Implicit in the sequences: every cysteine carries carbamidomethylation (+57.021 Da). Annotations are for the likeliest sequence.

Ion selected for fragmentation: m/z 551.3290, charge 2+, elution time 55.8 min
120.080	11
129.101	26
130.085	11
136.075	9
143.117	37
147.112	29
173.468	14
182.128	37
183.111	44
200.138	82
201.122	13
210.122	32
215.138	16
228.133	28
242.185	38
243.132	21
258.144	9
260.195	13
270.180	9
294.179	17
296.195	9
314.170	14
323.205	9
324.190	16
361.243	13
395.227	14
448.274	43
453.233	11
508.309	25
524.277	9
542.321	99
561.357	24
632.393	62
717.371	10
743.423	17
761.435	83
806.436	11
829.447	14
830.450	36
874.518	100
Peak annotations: 874.518 [y(8)] | 542.321 [parent-H2O^2] | 761.435 [y(7)] | 200.138 [a(2)] | 632.393 [y(6)] | 183.111 [int(IS-H2O)] | 448.274 [y(4)] | 242.185 [y(2)-H2O] | 210.122 [b(2)-H2O] | 147.112 [y(1)] | 228.133 [b(2)] | 129.101 [y(1)-H2O] | 561.357 [y(5)] | 243.132 [int(IE)] | 743.423 [y(7)-H2O] | 215.138 [int(TL)] | 324.190 [b(3)-NH3] | 314.170 [int(IEA)] | 201.122 [int(IS)] | 260.195 [y(2)] | 361.243 [y(3)] | 453.233 [b(4)-NH3] | 130.085 [y(1)-NH3] | 323.205 [b(3)-H2O]
First choice: QVIEAISTLK (99%)
Mods: none; Precursor mass error: -0.6 ppm; Bonds covered: 8 of 9; Species: Labeo rohita; Observed mass: 1100.643 Da

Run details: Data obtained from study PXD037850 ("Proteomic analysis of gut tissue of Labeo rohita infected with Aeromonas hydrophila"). The specimen is from Labeo rohita. The sample: material: intestine tissue; treatment: vehicle (PBS injection); time: 48 hours post infection. Proteins were subjected to digestion with trypsin. Fragmentation was carried out by HCD, with Orbitrap Fusion as the instrument.